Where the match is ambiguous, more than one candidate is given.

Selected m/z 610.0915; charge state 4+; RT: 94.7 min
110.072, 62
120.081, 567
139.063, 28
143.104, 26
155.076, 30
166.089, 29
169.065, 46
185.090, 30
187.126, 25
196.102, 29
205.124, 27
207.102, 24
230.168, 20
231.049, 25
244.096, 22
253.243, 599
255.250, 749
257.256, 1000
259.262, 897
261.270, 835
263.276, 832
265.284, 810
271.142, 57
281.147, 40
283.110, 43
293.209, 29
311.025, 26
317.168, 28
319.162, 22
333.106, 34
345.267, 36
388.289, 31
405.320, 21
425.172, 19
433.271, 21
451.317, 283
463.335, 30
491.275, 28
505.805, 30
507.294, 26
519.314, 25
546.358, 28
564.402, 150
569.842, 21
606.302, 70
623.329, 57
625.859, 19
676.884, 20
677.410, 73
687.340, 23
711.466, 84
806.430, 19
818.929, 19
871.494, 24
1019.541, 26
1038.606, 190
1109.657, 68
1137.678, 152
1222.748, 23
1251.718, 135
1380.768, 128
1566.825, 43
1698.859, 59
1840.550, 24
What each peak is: immonium F at 120.081, y1 at 451.317, b2 at 491.275, y2 at 564.402, b3 at 606.302, y3 at 711.466, y4 at 871.494, b4 at 1038.606, b5 at 1137.678, b6 at 1251.718, b7 at 1380.768, b9 at 1566.825
Match: [+304.2071]-DADK[+304.2071]VNEEGC[+57.0215]FIK[+304.2071]
Assignment confidence: very likely, 90%
Chemical formula: C88[13C]21H176N20[15N]6O33S
Share of listed intensity explained: 21%
Backbone bonds with an ion: 10 of 12
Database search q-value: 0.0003
Order not fixed by the main ion series: D1-A2, E8-G9

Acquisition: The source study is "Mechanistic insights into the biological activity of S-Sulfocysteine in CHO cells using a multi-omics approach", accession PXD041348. The sample derives from Cricetulus griseus. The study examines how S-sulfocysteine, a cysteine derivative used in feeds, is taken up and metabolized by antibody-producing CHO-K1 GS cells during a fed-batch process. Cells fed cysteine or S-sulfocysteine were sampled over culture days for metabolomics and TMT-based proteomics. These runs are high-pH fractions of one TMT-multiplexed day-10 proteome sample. The sample: run type: fraction series; strain: CHO-K1 GS; material: cells; extract: tryptic peptides, high pH reversed-phase fraction; fraction: fraction 2. The enzyme used for digestion was trypsin. Mass spectrometer: timsTOF Pro.